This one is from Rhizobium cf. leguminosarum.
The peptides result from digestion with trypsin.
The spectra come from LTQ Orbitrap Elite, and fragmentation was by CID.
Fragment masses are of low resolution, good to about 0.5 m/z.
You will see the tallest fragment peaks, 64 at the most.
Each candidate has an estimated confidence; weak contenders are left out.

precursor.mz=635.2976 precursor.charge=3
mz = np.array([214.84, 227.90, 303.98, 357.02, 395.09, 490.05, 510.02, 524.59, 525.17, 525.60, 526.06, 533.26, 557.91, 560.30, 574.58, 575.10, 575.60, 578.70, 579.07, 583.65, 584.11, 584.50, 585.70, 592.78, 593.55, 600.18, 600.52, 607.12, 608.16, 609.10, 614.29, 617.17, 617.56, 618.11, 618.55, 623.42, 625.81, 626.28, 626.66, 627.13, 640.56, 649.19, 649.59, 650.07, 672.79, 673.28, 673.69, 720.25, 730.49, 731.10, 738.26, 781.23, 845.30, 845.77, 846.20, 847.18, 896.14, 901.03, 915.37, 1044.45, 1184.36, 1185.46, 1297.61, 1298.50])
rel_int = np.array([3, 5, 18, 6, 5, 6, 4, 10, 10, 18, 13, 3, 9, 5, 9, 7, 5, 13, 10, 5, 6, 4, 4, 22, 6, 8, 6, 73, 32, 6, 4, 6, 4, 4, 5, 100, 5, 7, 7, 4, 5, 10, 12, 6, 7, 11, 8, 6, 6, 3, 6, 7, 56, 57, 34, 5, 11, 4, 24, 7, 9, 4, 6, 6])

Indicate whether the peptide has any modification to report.
None.

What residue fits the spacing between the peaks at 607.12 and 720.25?
The observed gap, 113.13, agrees with the residue mass of leucine or isoleucine (L/I), 113.08.

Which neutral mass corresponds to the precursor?
That works out to 1902.871 Da: (m/z − 1.00728) × 3.

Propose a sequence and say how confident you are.
1) ITTEDPEHNFIPDYGR - 99%

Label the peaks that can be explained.
y5: 607.12
y14++: 845.77
y5 13C: 608.16
b10++: 592.78
b11++: 649.59
y15++: 896.14
y11++: 673.28
y13-H2O+++ or y13-NH3+++: 524.59
b10: 1184.36
y12++: 730.49
b11 13C: 1298.50
y6: 720.25
b11: 1297.61
y3: 395.09
b5: 560.30
b10 13C: 1185.46

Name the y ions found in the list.
y3, y5, y6, y11, y12, y14 and y15.

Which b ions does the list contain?
b5, b10 and b11.

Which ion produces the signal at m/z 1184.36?
It is b10 at m/z 1184.36: the first 10 residues (ITTEDPEHNF), charge 1+.

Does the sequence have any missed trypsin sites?
No.